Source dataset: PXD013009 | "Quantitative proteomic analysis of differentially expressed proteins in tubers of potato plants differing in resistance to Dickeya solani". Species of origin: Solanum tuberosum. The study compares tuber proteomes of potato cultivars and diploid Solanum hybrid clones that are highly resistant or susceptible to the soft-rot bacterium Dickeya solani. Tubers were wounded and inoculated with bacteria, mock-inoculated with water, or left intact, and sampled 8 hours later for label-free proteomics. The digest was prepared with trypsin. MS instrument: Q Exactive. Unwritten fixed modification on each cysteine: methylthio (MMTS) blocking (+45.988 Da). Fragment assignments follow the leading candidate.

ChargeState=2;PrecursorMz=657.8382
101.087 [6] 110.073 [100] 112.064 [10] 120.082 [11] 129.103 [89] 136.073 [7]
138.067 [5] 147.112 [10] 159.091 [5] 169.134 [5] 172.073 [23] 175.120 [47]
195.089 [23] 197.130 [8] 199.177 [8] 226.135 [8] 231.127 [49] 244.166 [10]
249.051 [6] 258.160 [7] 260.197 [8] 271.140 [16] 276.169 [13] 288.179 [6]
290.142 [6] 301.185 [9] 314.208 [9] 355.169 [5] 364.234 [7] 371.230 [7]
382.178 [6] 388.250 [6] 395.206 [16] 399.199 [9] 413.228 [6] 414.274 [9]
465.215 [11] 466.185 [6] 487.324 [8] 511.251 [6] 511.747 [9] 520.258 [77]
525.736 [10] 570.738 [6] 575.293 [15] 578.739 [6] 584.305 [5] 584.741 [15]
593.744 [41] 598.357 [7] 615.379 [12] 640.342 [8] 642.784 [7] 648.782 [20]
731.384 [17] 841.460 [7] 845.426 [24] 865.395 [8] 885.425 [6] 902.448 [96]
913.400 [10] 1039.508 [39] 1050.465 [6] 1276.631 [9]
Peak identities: 175.120 y1, 290.142 y2, 575.293 y4, 731.384 y6, 845.426 y7, 902.448 y8, 1039.508 y9, 520.258 y9^2, 276.169 b2, 413.228 b3, 885.425 y8-17, 511.251 y9-18^2, 511.747 y9-17^2, 258.160 b2-18, 172.073 int GN, 195.089 int HG, 271.140 int NGV, 110.073 H immonium, 120.082 F immonium, 159.091 W immonium
Sequences that fit:
1. FKHGNGVWVDR [almost certain, 99%]
Mods: none | Chemical formula: C60H87N19O15 | Calculated mass: 1313.6629 Da | Explained intensity: 51% | Neutral mass: 1313.662 Da